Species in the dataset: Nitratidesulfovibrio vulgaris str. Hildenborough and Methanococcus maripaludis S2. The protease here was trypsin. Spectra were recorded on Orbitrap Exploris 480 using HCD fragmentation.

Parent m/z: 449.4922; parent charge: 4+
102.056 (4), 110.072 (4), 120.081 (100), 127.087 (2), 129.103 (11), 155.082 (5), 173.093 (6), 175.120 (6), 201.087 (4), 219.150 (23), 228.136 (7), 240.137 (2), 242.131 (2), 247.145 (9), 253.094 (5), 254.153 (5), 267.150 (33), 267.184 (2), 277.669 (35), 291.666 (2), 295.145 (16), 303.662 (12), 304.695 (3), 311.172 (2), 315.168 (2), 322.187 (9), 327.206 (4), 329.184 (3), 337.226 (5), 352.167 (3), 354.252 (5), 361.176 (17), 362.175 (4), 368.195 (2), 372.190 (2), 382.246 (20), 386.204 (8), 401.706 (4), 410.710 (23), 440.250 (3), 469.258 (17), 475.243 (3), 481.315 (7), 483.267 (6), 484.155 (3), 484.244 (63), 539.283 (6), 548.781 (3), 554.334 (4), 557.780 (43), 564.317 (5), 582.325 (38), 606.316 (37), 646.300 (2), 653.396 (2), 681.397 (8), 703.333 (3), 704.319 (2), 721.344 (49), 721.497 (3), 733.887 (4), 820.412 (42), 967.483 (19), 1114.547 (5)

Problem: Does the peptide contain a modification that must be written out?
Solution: No, there is none to report.

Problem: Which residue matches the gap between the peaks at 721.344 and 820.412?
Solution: The step is 99.068; valine (V) has residue mass 99.068 and matches it.

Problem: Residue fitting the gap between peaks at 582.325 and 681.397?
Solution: Peak-to-peak difference 99.072; matches valine (V), residue mass 99.068.

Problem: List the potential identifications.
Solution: {"AEKGPVVFFVDHFFR": 0.99}

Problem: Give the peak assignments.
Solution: 175.120: y1+, 322.187: y2+, 469.258: y3+, 606.316: y4+, 303.662: y4++, 721.344: y5+, 361.176: y5++, 820.412: y6+, 410.710: y6++, 967.483: y7+, 484.244: y7++, 1114.547: y8+, 557.780: y8++, 372.190: y8+++, 733.887: y12++, 201.087: b2+, 329.184: b3+, 386.204: b4+, 242.131: b5++, 582.325: b6+, 291.666: b6++, 681.397: b7+, 295.145: y4-NH3++, 703.333: y5-H2O+, 704.319: y5-NH3+, 352.167: y5-H2O++, 401.706: y6-H2O++, 475.243: y7-H2O++, 548.781: y8-H2O++, 311.172: b3-H2O+, 368.195: b4-H2O+, 564.317: b6-H2O+, 173.093: a2+, 554.334: a6+, 653.396: a7+, 127.087: int(GP-CO), 155.082: int(GP), 219.150: int(VF-CO), 247.145: int(VF), 253.094: int(DH), 254.153: int(GPV), 315.168: int(EKG), 362.175: int(FVD), 382.246: int(KGPV), 102.056: immonium E, 110.072: immonium H, 120.081: immonium F

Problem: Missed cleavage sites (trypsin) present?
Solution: Yes, 1: after K3.

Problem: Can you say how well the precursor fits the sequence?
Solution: The computed m/z is 449.4886; the error is therefore +8.0 ppm.